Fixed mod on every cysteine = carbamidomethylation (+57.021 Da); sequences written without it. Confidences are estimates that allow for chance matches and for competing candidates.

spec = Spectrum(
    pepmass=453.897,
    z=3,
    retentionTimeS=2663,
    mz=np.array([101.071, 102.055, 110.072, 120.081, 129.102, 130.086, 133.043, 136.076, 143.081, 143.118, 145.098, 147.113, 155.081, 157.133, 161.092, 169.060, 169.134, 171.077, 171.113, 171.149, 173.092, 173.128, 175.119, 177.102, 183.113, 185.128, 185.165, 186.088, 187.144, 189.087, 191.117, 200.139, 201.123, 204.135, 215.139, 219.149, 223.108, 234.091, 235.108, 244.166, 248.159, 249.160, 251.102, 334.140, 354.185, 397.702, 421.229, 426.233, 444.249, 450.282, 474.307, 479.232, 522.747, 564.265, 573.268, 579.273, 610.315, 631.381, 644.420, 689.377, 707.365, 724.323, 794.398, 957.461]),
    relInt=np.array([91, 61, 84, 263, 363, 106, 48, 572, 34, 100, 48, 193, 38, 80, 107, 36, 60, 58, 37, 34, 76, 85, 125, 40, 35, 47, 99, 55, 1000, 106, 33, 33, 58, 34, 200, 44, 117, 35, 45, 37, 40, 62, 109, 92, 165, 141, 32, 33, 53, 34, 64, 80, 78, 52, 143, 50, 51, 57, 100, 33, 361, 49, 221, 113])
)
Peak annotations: 120.081 is Imm-F, 129.102 is y1-H2O, 130.086 is y1-NH3, 133.043 is Imm-C(cam), 136.076 is Imm-Y, 147.113 is y1, 161.092 is int(TS-CO), 171.077 is int(TS-H2O), 187.144 is a2, 189.087 is int(TS), 215.139 is b2, 223.108 is int(SY-CO), 251.102 is int(SY), 354.185 is y5²⁺, 397.702 is y6²⁺, 450.282 is y3, 479.232 is y7²⁺, 522.747 is y8²⁺, 564.265 is y9-H2O²⁺, 573.268 is y9²⁺, 610.315 is y4, 707.365 is y5, 794.398 is y6, 957.461 is y7
ID: TLTSYSPCFRK
Probability: 99%
Modifications: only the fixed ones | Monoisotopic mass: 1358.6653 Da | Backbone bonds with an ion: 8 of 10 | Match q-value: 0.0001 | Neutral mass: 1358.669 Da | Order not fixed by the main ion series: T1-L2, F9-R10

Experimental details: Enzyme used for proteolysis: trypsin.